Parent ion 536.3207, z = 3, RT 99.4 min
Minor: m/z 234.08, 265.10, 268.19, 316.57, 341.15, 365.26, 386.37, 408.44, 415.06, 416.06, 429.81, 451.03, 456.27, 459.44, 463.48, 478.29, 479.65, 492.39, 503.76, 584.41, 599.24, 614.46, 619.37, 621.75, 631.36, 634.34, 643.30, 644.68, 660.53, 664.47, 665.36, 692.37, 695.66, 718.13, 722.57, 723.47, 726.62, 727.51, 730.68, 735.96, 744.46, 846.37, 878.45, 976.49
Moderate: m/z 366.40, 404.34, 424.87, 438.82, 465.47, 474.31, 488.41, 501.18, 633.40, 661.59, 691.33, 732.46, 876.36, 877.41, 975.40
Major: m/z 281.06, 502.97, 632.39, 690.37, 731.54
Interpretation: no peptide assigned

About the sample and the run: Species of origin: Homo sapiens. The sample: strain: RPE-1; material: cell lysate; extract: GFP nanotrap immunoprecipitation; silac channels: GFP (light), GFP-SNX3 (medium), GFP-SNX12 (heavy). Proteolysis: trypsin. These are CID spectra acquired on LTQ Orbitrap Velos. Fragment tolerance: 0.5 m/z.